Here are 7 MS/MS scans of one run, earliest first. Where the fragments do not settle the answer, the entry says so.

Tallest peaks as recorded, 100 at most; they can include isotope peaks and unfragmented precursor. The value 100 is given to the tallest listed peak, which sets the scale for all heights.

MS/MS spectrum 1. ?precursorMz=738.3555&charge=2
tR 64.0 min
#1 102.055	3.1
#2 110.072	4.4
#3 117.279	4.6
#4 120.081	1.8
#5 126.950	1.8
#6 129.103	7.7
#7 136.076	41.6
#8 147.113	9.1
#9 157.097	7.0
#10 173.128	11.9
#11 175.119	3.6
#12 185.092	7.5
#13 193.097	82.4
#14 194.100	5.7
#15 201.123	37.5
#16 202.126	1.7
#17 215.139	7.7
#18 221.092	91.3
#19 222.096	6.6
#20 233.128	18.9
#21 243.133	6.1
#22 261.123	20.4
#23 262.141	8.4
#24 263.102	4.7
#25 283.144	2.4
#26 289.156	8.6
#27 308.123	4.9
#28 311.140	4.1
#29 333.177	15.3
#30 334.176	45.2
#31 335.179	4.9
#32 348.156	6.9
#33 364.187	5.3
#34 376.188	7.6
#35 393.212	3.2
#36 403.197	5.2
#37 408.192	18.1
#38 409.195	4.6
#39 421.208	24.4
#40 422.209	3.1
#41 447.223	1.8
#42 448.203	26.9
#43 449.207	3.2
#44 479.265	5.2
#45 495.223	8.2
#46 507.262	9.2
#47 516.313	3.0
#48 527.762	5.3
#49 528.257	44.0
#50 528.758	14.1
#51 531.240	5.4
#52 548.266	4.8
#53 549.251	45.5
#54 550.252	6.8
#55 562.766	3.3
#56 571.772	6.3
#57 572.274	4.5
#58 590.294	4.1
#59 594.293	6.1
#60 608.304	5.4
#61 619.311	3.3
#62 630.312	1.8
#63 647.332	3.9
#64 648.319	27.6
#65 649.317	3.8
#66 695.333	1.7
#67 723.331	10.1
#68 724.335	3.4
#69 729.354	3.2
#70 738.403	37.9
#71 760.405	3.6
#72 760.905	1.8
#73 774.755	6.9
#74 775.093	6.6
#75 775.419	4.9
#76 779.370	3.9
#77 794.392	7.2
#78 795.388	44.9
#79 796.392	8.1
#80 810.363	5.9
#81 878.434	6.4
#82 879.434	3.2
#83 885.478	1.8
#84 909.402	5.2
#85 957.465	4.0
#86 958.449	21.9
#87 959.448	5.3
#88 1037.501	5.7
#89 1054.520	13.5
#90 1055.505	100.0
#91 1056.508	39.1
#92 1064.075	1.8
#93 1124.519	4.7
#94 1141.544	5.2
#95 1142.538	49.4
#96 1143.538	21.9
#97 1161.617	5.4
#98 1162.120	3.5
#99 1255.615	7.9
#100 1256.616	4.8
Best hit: unassigned
A peptide near this m/z would explain some peaks: GYLSPYFVTNADK, 2+, precursor 737.86. Ions: 147.113 is y1; 221.092 is b2; 262.141 is y2; 333.177 is y3; 334.176 is b3; 421.208 is b4; 447.223 is y4; 548.266 is y5; 647.332 is y6; 957.465 is y8; 1054.520 is y9

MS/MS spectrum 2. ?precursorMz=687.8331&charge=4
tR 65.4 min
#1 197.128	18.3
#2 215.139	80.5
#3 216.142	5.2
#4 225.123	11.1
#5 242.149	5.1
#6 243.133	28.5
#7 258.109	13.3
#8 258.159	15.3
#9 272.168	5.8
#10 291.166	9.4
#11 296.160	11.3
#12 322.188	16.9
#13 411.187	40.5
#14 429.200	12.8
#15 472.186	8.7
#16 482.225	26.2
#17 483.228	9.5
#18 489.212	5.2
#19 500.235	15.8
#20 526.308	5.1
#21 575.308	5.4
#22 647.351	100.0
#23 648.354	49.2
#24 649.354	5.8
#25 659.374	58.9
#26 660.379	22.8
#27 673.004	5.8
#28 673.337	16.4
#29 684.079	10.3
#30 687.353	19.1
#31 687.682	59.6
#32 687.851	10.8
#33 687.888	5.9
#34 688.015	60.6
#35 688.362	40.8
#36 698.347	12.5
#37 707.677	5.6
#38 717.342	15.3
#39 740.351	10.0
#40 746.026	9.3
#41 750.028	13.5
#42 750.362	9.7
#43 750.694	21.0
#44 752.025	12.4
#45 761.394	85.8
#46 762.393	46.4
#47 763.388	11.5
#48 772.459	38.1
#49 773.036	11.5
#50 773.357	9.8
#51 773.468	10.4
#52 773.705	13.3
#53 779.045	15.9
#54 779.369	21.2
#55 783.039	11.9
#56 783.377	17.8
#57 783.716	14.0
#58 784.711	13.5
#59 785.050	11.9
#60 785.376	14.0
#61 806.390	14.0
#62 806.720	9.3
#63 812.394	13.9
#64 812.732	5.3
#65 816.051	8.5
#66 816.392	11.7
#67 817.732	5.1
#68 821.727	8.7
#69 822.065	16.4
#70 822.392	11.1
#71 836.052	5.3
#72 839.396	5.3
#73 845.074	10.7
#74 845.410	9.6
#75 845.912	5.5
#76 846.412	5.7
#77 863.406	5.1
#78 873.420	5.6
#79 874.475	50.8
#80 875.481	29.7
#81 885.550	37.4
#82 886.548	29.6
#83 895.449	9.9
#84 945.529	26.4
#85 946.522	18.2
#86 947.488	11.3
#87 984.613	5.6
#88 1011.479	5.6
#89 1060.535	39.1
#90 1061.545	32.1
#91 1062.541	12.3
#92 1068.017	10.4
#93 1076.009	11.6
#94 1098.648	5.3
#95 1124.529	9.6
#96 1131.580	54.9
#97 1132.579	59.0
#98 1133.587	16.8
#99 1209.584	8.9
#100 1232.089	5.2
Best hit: no peptide assigned

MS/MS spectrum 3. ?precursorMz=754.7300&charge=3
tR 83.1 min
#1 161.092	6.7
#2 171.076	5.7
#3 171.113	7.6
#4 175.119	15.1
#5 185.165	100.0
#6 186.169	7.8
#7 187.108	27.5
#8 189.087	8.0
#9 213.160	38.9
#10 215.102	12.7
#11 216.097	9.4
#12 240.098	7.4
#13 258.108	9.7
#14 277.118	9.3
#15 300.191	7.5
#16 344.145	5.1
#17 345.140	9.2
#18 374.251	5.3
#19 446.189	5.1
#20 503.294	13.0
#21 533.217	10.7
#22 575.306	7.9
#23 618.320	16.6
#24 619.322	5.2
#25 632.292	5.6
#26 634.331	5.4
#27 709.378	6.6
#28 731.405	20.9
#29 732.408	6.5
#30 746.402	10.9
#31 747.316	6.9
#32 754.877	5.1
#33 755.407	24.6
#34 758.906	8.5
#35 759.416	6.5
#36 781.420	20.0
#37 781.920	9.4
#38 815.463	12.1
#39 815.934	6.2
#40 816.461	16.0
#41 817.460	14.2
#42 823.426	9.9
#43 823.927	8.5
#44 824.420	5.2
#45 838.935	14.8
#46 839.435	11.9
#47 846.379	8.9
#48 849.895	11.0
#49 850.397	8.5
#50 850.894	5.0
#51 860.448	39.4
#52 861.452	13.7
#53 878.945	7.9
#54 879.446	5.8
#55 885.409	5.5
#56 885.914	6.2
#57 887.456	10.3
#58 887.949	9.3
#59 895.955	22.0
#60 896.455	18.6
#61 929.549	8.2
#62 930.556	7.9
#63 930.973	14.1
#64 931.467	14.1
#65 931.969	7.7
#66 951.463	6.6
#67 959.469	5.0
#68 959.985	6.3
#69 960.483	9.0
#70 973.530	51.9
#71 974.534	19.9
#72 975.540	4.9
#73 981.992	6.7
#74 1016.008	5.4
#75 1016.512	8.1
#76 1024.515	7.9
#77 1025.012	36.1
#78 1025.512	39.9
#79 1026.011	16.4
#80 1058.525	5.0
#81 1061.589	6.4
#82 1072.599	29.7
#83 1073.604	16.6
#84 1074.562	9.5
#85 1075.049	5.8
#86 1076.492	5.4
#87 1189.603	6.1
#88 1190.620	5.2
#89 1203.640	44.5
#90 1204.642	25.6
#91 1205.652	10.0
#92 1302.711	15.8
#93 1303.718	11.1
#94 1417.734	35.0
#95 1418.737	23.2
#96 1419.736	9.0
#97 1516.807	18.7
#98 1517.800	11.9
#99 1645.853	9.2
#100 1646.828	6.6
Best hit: not identified
A peptide near this m/z would explain some peaks: IVSTSQEVDVMVLEIDEAKR, 3+, precursor 754.39. Ions: 175.119 is y1; 213.160 is b2; 300.191 is b3; 374.251 is y3; 503.294 is y4; 618.320 is y5; 731.405 is y6; 860.448 is y7; 959.469 is b9; 973.530 is y8; 1072.599 is y9; 1203.640 is y10; 1302.711 is y11; 1417.734 is y12; 1516.807 is y13; 1645.853 is y14

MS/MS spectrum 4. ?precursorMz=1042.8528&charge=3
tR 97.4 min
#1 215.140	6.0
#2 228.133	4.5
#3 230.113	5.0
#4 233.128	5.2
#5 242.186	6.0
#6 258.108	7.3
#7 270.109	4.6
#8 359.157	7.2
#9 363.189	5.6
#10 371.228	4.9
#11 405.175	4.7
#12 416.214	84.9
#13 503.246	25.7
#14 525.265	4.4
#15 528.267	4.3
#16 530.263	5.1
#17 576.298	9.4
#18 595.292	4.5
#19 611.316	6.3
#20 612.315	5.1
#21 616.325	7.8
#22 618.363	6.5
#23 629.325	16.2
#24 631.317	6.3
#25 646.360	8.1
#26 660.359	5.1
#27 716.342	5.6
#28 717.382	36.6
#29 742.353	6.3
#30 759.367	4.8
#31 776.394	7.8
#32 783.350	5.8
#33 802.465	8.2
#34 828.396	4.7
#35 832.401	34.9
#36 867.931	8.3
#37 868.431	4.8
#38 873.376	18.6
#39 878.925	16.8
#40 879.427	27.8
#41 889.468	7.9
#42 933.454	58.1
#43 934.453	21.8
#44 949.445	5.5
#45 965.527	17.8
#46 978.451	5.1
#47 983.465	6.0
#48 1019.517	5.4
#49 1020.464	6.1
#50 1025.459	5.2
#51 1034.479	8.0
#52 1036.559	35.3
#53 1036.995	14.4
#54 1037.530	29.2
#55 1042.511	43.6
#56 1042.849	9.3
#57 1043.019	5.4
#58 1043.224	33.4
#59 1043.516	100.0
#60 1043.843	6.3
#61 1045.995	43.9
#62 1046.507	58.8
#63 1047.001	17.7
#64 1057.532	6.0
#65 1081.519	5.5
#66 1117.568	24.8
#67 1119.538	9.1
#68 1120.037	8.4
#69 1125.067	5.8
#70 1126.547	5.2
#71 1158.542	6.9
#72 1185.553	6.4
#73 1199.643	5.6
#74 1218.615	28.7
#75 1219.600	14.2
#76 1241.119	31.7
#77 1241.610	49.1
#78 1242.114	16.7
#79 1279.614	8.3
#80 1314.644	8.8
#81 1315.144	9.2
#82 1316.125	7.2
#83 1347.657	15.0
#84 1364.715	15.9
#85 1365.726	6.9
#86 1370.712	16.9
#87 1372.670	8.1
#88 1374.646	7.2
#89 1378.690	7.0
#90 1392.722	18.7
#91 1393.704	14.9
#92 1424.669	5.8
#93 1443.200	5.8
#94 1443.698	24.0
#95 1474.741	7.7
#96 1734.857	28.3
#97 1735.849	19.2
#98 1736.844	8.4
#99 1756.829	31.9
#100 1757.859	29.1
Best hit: unassigned

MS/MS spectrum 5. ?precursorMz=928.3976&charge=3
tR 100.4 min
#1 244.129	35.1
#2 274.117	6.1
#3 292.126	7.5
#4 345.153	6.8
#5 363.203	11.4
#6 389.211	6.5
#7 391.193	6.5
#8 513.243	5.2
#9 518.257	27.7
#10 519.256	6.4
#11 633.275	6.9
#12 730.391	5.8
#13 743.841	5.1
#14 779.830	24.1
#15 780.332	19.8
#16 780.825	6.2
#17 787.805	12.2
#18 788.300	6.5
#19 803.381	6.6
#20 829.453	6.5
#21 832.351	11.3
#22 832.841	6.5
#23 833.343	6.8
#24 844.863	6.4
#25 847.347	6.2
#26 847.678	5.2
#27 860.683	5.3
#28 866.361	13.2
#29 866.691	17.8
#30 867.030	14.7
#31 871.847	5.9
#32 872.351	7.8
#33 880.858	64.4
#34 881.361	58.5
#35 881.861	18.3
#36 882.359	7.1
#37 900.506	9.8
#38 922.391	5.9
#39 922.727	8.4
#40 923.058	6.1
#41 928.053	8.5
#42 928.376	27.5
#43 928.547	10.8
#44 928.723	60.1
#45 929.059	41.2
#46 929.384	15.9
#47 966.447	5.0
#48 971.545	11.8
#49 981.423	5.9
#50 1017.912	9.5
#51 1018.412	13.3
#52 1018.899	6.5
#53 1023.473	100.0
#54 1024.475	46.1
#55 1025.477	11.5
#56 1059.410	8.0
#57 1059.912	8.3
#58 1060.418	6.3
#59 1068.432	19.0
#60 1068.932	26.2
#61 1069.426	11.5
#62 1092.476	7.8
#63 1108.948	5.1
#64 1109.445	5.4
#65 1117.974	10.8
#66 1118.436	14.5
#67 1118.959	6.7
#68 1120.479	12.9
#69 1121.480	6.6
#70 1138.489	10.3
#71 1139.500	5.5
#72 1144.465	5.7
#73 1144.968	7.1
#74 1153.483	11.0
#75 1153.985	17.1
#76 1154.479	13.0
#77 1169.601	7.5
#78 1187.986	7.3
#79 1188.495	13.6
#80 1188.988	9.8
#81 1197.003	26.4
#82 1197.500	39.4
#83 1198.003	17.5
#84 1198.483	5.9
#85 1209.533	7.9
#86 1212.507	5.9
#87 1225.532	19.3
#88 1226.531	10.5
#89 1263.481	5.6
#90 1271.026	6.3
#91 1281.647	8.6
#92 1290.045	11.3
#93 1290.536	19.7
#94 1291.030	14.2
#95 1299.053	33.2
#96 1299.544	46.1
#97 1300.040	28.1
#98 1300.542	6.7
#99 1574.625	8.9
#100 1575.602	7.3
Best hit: no reliable match

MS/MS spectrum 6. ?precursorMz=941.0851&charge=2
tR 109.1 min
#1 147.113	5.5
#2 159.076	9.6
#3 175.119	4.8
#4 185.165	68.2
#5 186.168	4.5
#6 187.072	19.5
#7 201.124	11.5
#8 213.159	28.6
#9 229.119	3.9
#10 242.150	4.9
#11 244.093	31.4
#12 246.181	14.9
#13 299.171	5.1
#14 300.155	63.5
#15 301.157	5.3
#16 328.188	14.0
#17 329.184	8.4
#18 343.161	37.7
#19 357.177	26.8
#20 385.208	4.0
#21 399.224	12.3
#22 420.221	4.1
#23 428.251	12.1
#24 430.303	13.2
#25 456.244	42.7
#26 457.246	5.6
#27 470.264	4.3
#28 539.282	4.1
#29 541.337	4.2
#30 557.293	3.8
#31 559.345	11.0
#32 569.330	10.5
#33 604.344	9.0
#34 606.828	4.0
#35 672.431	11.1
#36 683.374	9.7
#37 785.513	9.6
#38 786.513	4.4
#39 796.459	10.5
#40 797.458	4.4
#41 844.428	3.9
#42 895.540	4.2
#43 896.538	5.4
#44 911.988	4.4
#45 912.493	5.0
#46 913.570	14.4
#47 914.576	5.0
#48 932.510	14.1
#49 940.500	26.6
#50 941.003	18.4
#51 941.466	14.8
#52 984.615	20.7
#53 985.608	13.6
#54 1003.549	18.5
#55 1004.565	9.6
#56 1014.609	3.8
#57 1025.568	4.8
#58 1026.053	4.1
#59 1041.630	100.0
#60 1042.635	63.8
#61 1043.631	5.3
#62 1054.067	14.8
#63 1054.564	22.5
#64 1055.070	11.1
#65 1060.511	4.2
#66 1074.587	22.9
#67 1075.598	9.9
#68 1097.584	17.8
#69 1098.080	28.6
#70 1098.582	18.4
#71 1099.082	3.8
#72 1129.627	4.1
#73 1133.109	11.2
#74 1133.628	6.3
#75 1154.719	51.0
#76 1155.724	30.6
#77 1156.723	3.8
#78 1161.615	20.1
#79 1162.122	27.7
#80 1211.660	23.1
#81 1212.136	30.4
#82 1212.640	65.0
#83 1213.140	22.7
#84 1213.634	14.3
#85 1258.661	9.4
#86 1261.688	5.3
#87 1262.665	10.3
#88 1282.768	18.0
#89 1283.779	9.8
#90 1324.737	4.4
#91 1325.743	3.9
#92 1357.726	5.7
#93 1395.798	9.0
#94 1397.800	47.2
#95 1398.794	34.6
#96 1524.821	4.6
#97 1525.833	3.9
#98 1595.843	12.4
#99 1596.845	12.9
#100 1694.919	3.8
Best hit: not identified

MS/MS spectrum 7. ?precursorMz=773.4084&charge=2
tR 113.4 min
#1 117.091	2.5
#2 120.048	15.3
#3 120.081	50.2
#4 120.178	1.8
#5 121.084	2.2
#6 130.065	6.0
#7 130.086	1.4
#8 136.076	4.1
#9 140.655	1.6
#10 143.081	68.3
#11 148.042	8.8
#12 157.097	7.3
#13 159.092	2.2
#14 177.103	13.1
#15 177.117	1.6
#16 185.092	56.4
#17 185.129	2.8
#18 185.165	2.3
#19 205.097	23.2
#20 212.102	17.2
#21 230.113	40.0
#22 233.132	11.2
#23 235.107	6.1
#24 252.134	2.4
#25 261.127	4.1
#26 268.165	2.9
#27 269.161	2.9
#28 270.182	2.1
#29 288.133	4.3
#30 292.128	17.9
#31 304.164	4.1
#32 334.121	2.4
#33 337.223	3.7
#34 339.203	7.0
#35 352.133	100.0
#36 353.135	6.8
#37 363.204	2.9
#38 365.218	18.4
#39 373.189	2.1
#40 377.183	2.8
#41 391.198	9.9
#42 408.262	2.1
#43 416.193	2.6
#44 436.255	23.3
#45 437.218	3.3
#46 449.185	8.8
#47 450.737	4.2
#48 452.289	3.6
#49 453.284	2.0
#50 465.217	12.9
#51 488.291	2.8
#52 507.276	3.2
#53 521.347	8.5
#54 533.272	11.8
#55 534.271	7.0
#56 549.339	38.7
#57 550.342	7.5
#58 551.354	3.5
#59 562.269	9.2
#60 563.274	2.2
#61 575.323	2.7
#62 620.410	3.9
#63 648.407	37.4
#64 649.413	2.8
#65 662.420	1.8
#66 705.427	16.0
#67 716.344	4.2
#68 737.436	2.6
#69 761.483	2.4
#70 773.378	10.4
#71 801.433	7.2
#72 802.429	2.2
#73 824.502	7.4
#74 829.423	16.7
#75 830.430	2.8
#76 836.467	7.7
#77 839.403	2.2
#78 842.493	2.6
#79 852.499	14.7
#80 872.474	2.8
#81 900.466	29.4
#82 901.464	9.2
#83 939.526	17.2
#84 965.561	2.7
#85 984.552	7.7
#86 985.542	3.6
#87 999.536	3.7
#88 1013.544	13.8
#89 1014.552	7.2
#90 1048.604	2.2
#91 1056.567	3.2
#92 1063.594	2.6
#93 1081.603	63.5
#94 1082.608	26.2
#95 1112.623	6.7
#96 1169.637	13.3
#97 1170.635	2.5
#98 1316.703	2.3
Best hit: no confident match

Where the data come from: The biological material was derived from Paracoccus denitrificans SD1. Experimental condition: material: cells. Digestion: trypsin. The instrument in this experiment was Orbitrap Exploris 480; ions were fragmented by HCD.